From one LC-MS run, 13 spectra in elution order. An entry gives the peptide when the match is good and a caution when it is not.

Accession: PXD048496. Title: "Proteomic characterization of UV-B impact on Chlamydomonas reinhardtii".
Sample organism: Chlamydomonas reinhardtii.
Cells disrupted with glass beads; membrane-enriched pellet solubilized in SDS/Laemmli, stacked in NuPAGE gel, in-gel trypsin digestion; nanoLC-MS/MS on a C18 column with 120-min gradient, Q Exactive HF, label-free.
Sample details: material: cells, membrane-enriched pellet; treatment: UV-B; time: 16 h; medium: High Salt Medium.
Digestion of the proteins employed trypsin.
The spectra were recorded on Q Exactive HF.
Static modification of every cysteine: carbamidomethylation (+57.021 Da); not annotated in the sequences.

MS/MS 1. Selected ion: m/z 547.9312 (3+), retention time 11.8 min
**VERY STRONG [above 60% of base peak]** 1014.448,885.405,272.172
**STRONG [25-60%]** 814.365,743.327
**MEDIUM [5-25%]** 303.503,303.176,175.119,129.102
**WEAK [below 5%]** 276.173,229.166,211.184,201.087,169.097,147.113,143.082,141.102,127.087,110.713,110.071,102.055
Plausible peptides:
- AAEARGEEAEAAVDPR: 90%
Labelled peaks: 102.055 = immonium E, 143.082 = b2, 175.119 = y1, 201.087 = int. AE, 272.172 = y2, 814.365 = b8, 885.405 = b9, 1014.448 = b10

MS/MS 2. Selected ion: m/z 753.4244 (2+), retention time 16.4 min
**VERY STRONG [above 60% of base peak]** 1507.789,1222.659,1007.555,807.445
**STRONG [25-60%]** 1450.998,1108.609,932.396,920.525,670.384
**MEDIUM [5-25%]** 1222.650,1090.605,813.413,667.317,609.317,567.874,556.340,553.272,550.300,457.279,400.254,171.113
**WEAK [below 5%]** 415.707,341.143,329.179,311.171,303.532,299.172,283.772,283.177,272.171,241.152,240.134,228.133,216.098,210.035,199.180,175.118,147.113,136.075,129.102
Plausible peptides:
- VAINTSIHNVGPGVK: 99%
Labelled peaks: 129.102 = y1-H2O, 147.113 = y1, 171.113 = b2, 216.098 = int. NT, 228.133 = int. IN, 299.172 = int. AIN, 311.171 = int. VGPG, 329.179 = int. INT, 400.254 = y4, 457.279 = y5, 556.340 = y6, 670.384 = y7, 807.445 = y8, 920.525 = y9, 1007.555 = y10, 1090.605 = y11-H2O, 1108.609 = y11, 1222.650 = y12

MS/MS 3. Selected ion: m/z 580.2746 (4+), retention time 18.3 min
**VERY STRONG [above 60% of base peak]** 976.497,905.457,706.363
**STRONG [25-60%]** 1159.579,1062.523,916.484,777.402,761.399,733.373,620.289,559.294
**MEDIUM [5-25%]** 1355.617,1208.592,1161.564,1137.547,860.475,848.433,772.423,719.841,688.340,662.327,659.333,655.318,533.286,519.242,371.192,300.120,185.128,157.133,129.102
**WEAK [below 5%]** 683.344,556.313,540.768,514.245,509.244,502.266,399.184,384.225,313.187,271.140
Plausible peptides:
- DKGGLSEEHLAAM[Oxidation]TEITGDEAK: 90%
Labelled peaks: 129.102 = y1-H2O, 519.242 = y5, 620.289 = y6, 719.841 = b14-H2O++, 733.373 = y7, 1137.547 = b11, 1208.592 = b12, 1355.617 = b13
Probably mixed in: ALAGAAFGAAGQR (2+), giving 185.128 = b2, 313.187 = b4, 384.225 = b5, 559.294 = y6, 706.363 = y7, 777.402 = y8, 848.433 = y9, 905.457 = y10, 976.497 = y11

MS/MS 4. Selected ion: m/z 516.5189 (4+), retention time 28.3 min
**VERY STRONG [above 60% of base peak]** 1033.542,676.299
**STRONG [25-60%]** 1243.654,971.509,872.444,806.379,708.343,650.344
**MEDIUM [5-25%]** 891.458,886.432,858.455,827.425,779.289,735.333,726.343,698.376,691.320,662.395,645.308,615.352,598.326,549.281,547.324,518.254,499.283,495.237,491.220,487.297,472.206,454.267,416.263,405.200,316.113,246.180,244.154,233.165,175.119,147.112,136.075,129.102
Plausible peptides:
- VATHNANVDAVVGYYKDVK: 90%
Labelled peaks: 129.102 = y1-H2O, 136.075 = immonium Y, 147.112 = y1, 246.180 = y2, 691.320 = b7-NH3, 708.343 = b7, 872.444 = y7, 971.509 = y8

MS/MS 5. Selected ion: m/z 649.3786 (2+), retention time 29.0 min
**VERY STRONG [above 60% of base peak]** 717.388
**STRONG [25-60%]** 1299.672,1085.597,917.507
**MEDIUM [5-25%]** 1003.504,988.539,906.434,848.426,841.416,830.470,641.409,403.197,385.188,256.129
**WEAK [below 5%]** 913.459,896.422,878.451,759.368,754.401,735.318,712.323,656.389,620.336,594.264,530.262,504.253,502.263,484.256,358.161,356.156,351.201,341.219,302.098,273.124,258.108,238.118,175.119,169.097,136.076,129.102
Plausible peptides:
- VLPASLPSTVSAR: 99%
Labelled peaks: 169.097 = int. PA, 175.119 = y1, 238.118 = int. PAS-H2O, 256.129 = int. PAS, 620.336 = y6, 717.388 = y7, 830.470 = y8, 917.507 = y9, 988.539 = y10, 1085.597 = y11

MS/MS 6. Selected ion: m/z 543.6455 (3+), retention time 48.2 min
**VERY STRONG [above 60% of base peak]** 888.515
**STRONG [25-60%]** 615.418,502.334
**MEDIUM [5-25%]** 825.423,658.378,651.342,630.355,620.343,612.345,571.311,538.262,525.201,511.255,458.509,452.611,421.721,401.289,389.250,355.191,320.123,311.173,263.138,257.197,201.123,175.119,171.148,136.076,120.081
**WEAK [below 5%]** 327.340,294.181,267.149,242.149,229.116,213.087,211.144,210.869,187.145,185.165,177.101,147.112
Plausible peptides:
- LQKELDDATLLLTR: 99%
Labelled peaks: 175.119 = y1, 242.149 = b2, 389.250 = y3, 421.721 = b7++, 502.334 = y4, 615.418 = y5, 630.355 = y11++

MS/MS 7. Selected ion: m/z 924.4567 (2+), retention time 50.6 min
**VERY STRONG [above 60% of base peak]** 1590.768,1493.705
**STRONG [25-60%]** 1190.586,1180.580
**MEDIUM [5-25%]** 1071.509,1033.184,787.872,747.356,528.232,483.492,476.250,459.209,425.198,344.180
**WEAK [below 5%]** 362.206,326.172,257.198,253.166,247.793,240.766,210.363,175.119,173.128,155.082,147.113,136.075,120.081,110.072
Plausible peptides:
- SLGPPSEDDLTFINSQK: 90%
Labelled peaks: 120.081 = immonium F, 147.113 = y1, 155.082 = int. GP, 173.128 = a2, 362.206 = y3, 476.250 = y4, 747.356 = y13++, 1180.580 = y10, 1493.705 = y13, 1590.768 = y14

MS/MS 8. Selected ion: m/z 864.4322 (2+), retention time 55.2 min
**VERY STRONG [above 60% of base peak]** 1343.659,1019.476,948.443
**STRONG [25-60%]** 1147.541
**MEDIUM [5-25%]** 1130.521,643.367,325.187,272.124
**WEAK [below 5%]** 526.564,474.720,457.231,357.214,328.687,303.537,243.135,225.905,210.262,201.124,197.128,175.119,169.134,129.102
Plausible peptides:
- VGDLPVQAPGEDLDFR: 90%
Labelled peaks: 129.102 = a2, 169.134 = int. PV-CO, 175.119 = y1, 197.128 = int. PV, 272.124 = b3, 325.187 = int. PVQ, 474.720 = y8++, 948.443 = y8, 1019.476 = y9, 1130.521 = y10-NH3, 1147.541 = y10, 1343.659 = y12

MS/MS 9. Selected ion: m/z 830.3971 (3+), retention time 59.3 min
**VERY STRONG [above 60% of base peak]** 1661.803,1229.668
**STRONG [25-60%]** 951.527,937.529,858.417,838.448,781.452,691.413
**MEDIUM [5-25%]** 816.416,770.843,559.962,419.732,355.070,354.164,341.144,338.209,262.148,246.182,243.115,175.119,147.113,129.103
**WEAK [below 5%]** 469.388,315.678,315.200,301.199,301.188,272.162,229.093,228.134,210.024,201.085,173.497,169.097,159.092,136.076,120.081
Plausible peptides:
- GGQASGSKDEWNSYAIM[Oxidation]GGFALVK: 60%
Labelled peaks: 120.081 = immonium F, 129.103 = y1-H2O, 136.076 = immonium Y, 147.113 = y1, 159.092 = immonium W, 246.182 = y2, 419.732 = y8++, 691.413 = y7, 838.448 = y8, 951.527 = y9

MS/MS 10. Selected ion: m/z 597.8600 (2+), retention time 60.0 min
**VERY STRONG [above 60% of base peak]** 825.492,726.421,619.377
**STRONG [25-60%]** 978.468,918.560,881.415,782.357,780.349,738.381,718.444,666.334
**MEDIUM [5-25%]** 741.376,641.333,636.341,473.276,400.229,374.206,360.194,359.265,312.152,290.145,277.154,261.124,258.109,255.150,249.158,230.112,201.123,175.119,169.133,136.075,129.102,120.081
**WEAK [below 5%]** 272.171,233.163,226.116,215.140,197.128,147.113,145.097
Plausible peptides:
- LYTVVPYLVK: 99%
Labelled peaks: 129.102 = y1-H2O, 136.075 = immonium Y, 147.113 = y1, 249.158 = a2, 277.154 = b2, 359.265 = y3, 360.194 = b3-H2O, 374.206 = int. PYL, 473.276 = int. VPYL, 619.377 = y5, 718.444 = y6, 918.560 = y8

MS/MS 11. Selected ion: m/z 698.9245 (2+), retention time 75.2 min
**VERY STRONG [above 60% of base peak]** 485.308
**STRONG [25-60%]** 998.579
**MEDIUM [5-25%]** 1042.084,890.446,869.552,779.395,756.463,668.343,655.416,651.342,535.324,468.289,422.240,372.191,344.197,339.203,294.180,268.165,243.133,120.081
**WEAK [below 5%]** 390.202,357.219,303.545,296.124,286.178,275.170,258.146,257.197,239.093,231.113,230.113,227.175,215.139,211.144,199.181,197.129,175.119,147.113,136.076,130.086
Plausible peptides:
- ATLLELTGIPLQK: 99%
Labelled peaks: 130.086 = y1-NH3, 147.113 = y1, 197.129 = int. TL-H2O, 199.181 = int. LL-CO, 211.144 = int. IP, 215.139 = int. TL, 227.175 = int. LL, 243.133 = int. LE, 258.146 = y2-NH3, 268.165 = b3-H2O, 275.170 = y2, 286.178 = b3, 339.203 = int. PLQ, 468.289 = y4-NH3, 485.308 = y4, 655.416 = y6, 756.463 = y7, 869.552 = y8, 998.579 = y9

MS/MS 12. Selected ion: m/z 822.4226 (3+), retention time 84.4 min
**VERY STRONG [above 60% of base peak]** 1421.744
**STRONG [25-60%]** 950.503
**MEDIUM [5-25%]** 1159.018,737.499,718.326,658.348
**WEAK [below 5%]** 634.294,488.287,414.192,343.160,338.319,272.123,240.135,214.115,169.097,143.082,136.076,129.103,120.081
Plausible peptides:
- AAEALADPAAYPNLFPHLDEALR: 90%
Labelled peaks: 120.081 = immonium F, 136.076 = immonium Y, 143.082 = b2, 169.097 = int. PA, 240.135 = int. PAA, 272.123 = b3, 343.160 = b4, 488.287 = y4, 950.503 = y8, 1421.744 = y12

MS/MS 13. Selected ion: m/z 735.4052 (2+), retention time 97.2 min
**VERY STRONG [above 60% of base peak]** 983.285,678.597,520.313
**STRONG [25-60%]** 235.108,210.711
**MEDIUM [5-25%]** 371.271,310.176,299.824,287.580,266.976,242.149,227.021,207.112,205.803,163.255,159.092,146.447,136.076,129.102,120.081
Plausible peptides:
- SFVQFVLEPLYK: 90%
Labelled peaks: 120.081 = immonium F, 129.102 = y1-H2O, 136.076 = immonium Y, 207.112 = a2, 235.108 = b2, 310.176 = y2, 520.313 = y4